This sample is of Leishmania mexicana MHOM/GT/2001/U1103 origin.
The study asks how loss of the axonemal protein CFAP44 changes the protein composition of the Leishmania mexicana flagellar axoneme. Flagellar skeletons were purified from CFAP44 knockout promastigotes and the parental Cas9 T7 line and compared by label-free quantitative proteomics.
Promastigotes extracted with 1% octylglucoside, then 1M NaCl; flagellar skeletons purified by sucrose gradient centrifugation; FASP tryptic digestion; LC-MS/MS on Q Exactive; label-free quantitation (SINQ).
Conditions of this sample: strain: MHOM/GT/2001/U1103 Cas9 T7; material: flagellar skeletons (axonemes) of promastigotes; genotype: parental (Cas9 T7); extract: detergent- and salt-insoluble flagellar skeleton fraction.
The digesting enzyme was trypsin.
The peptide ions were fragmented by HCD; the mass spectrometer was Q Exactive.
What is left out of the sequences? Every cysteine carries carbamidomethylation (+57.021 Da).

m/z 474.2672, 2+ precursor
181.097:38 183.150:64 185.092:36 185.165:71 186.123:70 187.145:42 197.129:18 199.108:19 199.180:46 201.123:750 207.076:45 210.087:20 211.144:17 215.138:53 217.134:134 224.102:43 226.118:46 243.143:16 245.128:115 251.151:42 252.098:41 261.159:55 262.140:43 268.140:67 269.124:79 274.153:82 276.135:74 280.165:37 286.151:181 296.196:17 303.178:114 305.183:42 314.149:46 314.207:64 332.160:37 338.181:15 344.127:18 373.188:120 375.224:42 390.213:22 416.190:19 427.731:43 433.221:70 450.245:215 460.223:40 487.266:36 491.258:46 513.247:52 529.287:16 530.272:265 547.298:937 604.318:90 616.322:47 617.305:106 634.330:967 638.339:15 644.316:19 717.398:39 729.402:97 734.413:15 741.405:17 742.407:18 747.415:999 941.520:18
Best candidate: SLLSPFQR
Probability: 0.99
Not ruled out: -
Chemical formula: C43H70N12O12; Calculated mass: 946.5236 Da; Precursor error: -4.0 ppm; Intensity explained: 78%; Bonds covered: 5 of 7; Species: Leishmania mexicana; Measured neutral mass: 946.520 Da
Ion assignments:
y2 303.178
y3 450.245
y4 547.298
y4^2 274.153
y5 634.330
y6 747.415
b2 201.123
b3 314.207
y2-NH3 286.151
y3-NH3 433.221
y4-H2O 529.287
y4-NH3 530.272
y5-H2O 616.322
y5-NH3 617.305
y6-H2O 729.402
b3-H2O 296.196
int(SP) 185.092
int(PF-CO) 217.134
int(PF) 245.128
int(FQ) 276.135
int(SPF-H2O) 314.149
int(SPF) 332.160
int(PFQ) 373.188